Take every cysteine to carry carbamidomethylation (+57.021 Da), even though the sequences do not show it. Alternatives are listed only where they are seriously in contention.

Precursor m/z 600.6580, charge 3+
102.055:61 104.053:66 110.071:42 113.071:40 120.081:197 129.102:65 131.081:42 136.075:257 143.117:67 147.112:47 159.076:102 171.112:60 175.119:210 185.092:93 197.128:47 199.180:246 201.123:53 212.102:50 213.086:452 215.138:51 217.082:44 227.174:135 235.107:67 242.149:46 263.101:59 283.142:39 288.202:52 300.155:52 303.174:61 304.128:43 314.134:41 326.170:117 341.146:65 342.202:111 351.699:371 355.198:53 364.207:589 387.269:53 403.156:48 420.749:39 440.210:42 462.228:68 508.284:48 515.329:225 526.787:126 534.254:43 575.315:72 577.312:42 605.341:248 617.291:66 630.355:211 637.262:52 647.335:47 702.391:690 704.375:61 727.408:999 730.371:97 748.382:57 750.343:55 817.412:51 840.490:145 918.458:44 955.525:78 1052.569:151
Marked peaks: 175.12 y1 | 288.20 y2 | 387.27 y3 | 515.33 y4 | 630.36 y5 | 727.41 y6 | 364.21 y6(2+) | 840.49 y7 | 420.75 y7(2+) | 955.53 y8 | 1052.57 y9 | 526.79 y9(2+) | 577.31 y10(2+) | 227.17 b2 | 342.20 b3 | 647.34 b6 | 748.38 b7 | 355.20 y6-H2O(2+) | 730.37 b7-H2O | 199.18 a2 | 131.08 int SA-CO | 159.08 int SA | 185.09 int PD-CO | 213.09 int PD | 235.11 int FS | 263.10 int DF | 314.13 int TPD | 326.17 int PDL | 341.15 int PDQ | 440.21 int PDQV | 120.08 imm F
Likeliest peptide: ILDFSATPDLPDQVLR, probability 99%
Modified residues: none | Precursor error: +3.1 ppm | Explained intensity: 61% | From protein: Rap guanine nucleotide exchange factor 2 (RAPGEF2, Q9Y4G8) | Stretches of unproven order: F4-A6

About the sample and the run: The sample under study is from Homo sapiens. The digestion used trypsin. Fragmented using HCD.